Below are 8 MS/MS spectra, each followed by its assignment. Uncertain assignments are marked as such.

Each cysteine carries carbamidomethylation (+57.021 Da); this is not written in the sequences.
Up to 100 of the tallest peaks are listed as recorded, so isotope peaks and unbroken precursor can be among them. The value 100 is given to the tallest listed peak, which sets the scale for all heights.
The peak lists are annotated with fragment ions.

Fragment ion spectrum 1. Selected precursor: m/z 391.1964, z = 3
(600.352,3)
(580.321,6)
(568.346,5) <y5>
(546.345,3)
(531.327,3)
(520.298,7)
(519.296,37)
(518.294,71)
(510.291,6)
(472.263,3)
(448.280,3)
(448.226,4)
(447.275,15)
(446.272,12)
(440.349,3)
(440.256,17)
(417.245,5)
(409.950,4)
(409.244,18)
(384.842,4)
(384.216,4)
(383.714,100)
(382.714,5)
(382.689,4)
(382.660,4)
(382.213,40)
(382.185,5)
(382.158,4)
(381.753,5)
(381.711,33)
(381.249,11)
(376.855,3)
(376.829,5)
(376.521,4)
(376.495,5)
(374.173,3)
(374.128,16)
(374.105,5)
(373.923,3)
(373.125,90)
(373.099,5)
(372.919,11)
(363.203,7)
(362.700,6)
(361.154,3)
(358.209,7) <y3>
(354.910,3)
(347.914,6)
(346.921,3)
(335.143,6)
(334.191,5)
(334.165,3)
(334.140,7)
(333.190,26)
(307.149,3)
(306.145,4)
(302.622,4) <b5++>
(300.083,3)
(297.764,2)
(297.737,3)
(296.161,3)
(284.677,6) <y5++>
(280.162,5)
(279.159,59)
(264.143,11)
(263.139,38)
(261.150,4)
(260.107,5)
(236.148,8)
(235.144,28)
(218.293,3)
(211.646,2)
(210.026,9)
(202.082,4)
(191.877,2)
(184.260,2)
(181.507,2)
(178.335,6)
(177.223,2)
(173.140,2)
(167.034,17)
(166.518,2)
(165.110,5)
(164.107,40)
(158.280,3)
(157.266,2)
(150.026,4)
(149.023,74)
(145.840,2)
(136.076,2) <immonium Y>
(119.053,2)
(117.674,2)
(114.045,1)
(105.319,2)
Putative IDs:
1. DHSYTPLPNK (0.55)
Observed mass: 1170.567 Da

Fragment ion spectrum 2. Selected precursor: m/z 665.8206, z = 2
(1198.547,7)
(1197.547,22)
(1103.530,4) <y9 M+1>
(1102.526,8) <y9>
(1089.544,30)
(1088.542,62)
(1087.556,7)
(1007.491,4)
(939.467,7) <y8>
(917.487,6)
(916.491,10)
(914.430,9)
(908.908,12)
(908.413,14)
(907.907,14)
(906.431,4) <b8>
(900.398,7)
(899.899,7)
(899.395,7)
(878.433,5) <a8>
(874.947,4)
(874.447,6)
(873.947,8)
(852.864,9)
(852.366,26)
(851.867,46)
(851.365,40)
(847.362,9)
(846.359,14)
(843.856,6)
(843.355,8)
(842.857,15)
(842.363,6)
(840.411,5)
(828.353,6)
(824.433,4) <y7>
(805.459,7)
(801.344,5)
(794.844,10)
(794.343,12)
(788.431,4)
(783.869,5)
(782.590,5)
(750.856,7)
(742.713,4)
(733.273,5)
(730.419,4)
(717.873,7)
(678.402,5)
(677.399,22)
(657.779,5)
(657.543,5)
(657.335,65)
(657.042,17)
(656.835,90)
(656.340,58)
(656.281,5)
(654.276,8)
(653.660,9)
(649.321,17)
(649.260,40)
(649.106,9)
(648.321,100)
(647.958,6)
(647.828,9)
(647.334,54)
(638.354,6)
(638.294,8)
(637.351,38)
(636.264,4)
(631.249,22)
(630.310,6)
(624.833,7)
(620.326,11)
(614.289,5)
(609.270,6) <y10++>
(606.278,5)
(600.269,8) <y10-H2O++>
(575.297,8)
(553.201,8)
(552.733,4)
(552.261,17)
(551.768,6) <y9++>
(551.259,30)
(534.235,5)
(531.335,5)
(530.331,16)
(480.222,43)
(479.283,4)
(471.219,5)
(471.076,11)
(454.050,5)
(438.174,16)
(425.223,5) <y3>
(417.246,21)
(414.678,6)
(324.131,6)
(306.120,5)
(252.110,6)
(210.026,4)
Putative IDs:
1. IDYDGQTIMFK (0.90)
Observed mass: 1329.627 Da

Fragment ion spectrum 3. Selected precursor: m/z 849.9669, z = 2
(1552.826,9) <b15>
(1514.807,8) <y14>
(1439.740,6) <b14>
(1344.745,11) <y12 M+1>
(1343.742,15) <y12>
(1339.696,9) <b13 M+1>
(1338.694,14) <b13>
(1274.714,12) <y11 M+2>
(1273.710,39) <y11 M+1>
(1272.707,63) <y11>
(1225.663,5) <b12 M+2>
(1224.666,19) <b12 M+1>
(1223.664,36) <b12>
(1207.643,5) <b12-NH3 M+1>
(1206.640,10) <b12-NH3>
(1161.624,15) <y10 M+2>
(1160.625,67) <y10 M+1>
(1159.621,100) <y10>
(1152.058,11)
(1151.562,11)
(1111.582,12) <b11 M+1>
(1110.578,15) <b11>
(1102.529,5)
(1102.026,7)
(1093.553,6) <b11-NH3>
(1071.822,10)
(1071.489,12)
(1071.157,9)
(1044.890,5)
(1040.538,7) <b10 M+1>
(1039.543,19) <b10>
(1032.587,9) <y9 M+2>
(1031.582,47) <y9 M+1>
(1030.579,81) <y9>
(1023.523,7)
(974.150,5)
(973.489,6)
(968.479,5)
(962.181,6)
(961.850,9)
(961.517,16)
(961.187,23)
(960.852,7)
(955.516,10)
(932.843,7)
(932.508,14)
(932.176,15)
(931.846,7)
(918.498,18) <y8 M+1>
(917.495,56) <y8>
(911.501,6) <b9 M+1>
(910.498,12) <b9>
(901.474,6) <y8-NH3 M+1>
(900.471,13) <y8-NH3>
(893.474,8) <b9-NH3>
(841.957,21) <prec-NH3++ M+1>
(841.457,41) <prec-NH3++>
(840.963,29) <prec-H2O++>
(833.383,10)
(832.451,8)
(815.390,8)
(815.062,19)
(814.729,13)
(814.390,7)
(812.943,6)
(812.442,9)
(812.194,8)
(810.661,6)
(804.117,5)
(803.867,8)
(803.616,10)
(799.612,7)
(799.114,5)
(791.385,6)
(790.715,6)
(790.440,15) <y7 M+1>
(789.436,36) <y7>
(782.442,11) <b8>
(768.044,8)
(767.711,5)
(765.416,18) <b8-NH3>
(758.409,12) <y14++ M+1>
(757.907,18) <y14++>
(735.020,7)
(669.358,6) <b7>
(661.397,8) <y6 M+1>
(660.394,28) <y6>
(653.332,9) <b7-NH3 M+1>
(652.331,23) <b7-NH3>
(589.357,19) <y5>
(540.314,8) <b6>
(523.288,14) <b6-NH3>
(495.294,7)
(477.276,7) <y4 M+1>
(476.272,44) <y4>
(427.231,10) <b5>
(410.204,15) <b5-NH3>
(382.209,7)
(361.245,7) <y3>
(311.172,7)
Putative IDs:
1. AIGNALELQEAIDTLK (0.99)
Observed mass: 1697.919 Da

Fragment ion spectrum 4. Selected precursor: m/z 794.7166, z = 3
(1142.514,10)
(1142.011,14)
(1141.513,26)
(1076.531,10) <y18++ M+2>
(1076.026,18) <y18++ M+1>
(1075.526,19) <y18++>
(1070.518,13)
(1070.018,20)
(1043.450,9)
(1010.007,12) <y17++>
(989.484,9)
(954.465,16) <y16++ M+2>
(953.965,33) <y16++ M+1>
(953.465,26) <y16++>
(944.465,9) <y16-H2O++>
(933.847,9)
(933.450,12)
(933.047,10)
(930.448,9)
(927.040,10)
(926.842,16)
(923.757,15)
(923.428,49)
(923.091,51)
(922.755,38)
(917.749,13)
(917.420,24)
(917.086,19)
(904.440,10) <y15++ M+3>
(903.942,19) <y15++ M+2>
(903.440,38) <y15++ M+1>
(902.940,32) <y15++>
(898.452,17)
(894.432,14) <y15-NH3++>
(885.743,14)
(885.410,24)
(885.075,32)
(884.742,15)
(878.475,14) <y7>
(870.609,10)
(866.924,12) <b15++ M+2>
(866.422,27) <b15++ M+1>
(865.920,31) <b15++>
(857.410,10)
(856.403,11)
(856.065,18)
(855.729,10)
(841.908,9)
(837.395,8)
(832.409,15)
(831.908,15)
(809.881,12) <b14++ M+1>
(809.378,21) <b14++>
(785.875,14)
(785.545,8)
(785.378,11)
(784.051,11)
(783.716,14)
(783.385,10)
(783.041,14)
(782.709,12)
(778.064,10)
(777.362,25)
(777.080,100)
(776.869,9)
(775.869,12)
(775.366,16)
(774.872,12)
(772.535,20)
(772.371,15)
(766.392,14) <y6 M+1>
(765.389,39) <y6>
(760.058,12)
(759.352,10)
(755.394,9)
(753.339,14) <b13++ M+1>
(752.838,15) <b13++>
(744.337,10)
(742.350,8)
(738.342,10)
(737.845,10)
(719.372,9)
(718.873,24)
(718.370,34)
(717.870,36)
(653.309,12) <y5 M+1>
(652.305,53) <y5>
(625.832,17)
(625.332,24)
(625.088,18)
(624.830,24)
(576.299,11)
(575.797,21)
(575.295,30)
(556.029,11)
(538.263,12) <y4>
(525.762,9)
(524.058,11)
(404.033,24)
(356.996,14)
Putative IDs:
1. MTMITPIDKNDDELLNSFER (0.90)
Observed mass: 2381.128 Da

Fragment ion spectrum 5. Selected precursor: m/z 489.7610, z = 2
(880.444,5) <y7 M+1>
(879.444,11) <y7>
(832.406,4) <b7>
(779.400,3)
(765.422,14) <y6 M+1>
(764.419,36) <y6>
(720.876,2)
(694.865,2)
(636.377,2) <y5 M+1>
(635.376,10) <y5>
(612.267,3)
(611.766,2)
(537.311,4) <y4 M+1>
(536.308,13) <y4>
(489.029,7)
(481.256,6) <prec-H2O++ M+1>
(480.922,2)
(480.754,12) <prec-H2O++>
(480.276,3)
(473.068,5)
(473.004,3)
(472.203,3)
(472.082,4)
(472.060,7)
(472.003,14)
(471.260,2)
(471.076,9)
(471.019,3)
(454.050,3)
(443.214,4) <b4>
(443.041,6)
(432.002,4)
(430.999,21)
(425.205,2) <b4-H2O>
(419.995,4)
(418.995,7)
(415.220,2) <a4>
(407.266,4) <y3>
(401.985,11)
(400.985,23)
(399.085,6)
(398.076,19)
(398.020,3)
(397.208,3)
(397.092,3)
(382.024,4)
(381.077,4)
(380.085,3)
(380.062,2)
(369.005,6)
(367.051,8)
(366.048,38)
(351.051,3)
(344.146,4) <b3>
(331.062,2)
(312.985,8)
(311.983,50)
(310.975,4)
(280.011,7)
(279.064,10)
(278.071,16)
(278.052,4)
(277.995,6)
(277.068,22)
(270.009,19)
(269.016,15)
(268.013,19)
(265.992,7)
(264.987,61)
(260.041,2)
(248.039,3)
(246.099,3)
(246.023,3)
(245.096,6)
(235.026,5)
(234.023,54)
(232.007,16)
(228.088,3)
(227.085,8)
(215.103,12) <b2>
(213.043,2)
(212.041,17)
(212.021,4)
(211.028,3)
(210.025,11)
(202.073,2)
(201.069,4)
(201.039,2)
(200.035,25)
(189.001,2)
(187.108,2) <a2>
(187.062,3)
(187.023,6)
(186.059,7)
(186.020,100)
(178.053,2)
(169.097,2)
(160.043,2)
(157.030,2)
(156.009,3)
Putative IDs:
1. VDEVEFIK (0.90)
Observed mass: 977.507 Da

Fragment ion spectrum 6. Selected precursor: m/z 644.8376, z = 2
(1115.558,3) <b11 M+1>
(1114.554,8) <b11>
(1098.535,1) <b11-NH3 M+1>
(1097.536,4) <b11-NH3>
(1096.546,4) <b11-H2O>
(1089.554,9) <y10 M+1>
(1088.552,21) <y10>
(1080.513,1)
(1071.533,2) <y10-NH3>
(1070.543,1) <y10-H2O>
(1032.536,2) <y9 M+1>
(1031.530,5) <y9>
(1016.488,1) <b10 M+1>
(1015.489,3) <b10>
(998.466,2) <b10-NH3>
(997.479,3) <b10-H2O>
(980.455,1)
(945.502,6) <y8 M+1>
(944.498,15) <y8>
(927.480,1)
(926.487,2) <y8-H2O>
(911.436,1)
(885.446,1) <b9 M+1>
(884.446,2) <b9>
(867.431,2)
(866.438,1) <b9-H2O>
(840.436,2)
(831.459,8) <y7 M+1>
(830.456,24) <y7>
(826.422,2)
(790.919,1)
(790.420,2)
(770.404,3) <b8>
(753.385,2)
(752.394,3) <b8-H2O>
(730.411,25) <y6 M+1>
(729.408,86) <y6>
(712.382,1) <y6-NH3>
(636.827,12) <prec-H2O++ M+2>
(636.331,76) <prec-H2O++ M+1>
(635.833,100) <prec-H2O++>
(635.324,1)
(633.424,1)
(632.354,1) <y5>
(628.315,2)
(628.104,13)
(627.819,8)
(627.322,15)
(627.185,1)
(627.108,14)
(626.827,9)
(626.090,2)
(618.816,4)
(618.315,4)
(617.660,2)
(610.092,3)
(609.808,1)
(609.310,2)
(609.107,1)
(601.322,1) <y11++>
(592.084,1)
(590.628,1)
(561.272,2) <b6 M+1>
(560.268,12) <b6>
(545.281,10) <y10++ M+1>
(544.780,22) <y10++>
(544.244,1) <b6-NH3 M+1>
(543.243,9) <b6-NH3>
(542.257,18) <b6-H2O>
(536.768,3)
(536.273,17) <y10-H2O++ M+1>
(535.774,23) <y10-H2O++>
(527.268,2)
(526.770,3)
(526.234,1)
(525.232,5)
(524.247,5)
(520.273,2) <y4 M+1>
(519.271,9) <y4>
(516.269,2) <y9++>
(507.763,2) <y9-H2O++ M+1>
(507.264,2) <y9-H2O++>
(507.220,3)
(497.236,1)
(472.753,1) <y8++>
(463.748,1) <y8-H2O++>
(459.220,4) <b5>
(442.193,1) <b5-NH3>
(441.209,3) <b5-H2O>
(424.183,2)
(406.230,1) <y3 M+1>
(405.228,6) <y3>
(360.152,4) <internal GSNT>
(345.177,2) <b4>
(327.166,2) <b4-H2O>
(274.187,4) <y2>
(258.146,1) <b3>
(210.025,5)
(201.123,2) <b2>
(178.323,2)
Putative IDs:
1. SLGSNTPINMVR (0.99)
Observed mass: 1287.661 Da

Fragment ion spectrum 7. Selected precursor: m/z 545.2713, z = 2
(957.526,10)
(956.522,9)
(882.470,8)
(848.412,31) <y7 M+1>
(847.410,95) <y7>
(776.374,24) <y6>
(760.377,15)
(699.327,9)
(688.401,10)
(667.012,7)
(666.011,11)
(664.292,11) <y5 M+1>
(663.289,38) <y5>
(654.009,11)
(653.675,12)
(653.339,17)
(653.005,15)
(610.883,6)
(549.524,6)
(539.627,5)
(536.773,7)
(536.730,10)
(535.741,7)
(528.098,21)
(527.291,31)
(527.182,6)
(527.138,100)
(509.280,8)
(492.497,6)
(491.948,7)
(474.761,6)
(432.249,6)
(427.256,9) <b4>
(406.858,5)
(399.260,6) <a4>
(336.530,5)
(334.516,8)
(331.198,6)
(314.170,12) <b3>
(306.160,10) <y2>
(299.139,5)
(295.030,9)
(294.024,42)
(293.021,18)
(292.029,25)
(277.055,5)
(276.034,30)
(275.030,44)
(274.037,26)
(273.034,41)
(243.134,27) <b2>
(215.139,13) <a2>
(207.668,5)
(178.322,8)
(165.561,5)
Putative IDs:
1. IEAINNEMR (0.98)
Observed mass: 1088.528 Da

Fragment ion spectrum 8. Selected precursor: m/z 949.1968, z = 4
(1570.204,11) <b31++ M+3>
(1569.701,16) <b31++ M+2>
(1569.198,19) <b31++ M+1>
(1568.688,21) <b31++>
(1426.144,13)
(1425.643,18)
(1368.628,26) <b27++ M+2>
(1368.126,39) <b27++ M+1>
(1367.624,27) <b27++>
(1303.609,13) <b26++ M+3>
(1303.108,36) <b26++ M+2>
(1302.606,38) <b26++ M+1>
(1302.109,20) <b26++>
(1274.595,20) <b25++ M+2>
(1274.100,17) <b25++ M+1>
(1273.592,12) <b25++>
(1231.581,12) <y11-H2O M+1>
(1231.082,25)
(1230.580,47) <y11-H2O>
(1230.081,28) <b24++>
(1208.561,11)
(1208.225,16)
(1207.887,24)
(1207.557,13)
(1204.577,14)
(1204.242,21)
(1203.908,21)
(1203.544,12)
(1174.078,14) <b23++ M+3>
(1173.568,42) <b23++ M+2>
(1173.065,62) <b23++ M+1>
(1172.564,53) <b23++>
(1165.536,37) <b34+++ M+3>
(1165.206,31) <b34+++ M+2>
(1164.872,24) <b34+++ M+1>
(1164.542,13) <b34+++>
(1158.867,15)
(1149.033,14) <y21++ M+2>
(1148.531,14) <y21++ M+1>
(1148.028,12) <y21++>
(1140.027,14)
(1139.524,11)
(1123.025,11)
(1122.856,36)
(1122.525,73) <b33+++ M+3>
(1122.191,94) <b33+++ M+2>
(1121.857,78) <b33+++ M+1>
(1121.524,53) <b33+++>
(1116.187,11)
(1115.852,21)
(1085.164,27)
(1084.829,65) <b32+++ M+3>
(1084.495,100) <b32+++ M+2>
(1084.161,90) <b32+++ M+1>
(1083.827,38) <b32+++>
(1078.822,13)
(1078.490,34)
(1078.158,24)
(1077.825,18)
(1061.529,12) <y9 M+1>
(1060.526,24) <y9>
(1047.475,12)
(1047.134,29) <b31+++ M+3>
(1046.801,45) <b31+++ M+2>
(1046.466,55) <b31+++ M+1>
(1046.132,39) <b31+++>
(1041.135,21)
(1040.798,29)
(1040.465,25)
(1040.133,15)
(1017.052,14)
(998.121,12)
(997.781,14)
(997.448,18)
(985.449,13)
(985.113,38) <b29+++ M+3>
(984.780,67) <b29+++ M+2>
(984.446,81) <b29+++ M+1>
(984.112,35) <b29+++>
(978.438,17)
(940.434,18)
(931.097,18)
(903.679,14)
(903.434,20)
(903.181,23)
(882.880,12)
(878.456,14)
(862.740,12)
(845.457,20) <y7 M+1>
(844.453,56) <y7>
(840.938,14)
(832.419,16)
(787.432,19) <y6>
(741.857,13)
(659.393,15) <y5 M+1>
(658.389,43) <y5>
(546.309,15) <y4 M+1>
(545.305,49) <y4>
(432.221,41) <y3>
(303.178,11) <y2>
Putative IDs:
1. GIDAIGQAYHSGDTITGSTVHYVDSGMDTGEIIEQR (0.90)
Observed mass: 3792.758 Da

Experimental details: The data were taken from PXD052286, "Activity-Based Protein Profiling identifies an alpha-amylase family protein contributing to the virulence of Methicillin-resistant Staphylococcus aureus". Species sampled: Staphylococcus aureus. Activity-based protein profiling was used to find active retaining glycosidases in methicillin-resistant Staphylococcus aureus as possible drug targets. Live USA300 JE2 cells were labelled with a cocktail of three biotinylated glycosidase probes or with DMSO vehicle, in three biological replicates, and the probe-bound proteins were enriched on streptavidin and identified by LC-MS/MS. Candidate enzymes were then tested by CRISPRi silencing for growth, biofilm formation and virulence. The sample: strain: USA300 JE2; material: cells; medium: tryptic soy agar with 100 mM MgCl2; time: 24 h growth; extract: streptavidin enrichment of probe-labelled proteins. The proteins had been digested by trypsin. Tandem mass spectra were obtained on LTQ Orbitrap by means of CID fragmentation.